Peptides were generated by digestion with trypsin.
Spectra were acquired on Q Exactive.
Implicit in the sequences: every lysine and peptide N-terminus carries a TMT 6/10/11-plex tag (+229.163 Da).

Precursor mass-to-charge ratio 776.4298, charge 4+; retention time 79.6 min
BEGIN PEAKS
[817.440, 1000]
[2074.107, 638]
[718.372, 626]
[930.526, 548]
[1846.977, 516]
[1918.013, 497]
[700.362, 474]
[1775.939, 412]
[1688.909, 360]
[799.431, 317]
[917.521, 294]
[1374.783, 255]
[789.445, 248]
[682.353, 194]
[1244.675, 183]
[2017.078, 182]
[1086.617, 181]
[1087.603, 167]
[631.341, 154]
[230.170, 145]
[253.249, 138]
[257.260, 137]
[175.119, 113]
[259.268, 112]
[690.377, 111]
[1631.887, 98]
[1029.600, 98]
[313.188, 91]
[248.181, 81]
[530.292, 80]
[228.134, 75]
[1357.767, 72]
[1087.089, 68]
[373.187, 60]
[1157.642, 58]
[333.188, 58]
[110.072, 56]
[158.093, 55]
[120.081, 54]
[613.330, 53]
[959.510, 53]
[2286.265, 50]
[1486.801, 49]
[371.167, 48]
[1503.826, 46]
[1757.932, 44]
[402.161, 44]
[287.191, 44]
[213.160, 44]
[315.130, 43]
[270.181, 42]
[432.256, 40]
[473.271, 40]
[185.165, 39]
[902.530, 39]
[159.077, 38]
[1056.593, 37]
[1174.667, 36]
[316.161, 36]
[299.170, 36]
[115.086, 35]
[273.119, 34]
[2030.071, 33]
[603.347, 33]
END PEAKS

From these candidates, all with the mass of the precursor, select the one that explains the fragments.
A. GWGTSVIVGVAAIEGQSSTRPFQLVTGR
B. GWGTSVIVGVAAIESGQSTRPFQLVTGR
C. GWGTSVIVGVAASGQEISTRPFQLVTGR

Candidate C. A count of matched b and y ions gives 23 for A, 23 for B and 27 for C.

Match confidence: confident, 99%
Fragment annotation: 817.440: b6+ | 2074.107: y20+ | 718.372: b5+ | 930.526: b7+ | 1846.977: y17+ | 1918.013: y18+ | 700.362: b5-H2O+ | 1775.939: y16+ | 1688.909: y15+ | 799.431: b6-H2O+ | 917.521: y8+ | 1374.783: y12+ | 789.445: a6+ | 1244.675: y11-NH3+ | 2017.078: y19+ | 1086.617: b9+ | 631.341: b4+ | 230.170: cleaved tag | 175.119: y1+ | 690.377: a5+ | 1631.887: y14+ | 1029.600: b8+ | 530.292: b3+ | 228.134: internal GVA | 1357.767: y12-NH3+ | 1087.089: y21++ | 373.187: internal PFQ | 1157.642: y10-NH3+ | 333.188: y3+ | 158.093: y1-NH3+ | 120.081: immonium F | 613.330: b4-H2O+ | 959.510: y18++ | 2286.265: y22+ | 1486.801: y13-NH3+ | 1503.826: y13+ | 1757.932: y16-H2O+ | 402.161: internal SGQE | 287.191: b1+ | 213.160: internal VI | 315.130: internal GQE | 270.181: internal IVG | 432.256: y4+ | 473.271: b2+ | 185.165: internal VI-CO | 902.530: a7+ | 159.077: internal GT | 1056.593: y9-NH3+ | 1174.667: y10+ | 316.161: y3-NH3+ | 299.170: internal GVAA | 273.119: internal SGQ | 2030.071: b19+ | 603.347: a4+